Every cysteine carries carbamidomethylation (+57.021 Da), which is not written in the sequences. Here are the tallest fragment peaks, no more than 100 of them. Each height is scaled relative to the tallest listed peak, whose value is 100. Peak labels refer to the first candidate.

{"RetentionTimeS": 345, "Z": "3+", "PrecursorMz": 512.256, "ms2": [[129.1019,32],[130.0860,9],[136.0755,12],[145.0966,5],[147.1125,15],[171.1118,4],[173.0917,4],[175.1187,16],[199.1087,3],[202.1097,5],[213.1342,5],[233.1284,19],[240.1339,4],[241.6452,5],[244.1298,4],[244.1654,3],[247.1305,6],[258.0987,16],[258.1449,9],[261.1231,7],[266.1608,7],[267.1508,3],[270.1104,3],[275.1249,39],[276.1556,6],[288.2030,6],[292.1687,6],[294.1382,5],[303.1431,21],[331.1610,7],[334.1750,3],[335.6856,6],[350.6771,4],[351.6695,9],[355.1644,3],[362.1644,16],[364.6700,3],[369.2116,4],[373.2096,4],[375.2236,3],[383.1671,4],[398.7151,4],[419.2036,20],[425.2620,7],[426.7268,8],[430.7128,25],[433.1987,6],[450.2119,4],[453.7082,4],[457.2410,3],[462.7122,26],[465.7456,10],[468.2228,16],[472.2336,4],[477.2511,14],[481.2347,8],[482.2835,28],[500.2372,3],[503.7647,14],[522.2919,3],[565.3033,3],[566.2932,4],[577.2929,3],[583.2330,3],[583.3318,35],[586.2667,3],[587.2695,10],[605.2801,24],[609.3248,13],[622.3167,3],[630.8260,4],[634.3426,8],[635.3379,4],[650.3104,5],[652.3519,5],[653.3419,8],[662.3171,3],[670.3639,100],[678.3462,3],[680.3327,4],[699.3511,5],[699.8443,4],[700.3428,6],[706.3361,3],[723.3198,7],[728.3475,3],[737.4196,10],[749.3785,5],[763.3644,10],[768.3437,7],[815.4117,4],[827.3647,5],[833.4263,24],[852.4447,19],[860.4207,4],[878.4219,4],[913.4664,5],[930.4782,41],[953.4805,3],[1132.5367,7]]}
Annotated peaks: y1+ 175.1187 | y2+ 288.2030 | y3+ 425.2620 | y3++ 213.1342 | y4+ 482.2835 | y4++ 241.6452 | y5+ 583.3318 | y5++ 292.1687 | y6+ 670.3639 | y6++ 335.6856 | y7+ 833.4263 | y8+ 930.4782 | y8++ 465.7456 | y10+ 1132.5367 | y11++ 630.8260 | y12++ 699.3511 | b2+ 275.1249 | b5+ 605.2801 | b5++ 303.1431 | b6++ 351.6695 | b7++ 433.1987 | y6-H2O+ 652.3519 | y6-NH3+ 653.3419 | y7-H2O+ 815.4117 | b5-H2O+ 587.2695 | b5-H2O++ 294.1382 | a2+ 247.1305 | a3+ 375.2236 | int. PY-CO 233.1284 | int. PY 261.1231 | int. HK 266.1608 | int. KSD 331.1610 | int. STGH 383.1671 | int. HKSD 468.2228 | Y immonium 136.0755
Best match: HHKSDPYSTGHLR
P(correct): 0.99
Molecular formula: C66H99N23O20
Monoisotopic mass: 1533.7437 Da
Share of listed intensity explained: 53%
Bond coverage: 11 of 12
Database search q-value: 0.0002
Protein match: Bromodomain-containing protein 4 (BRD4, O60885)
Location: 1048-1060
Species: Homo sapiens
Precursor neutral mass: 1533.746 Da
Stretches of unproven order: S4-D5

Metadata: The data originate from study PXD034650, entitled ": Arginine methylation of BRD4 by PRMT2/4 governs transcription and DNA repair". Sample species: Homo sapiens. Enzymatic digestion was performed using trypsin. Acquired on Orbitrap Fusion Lumos with HCD.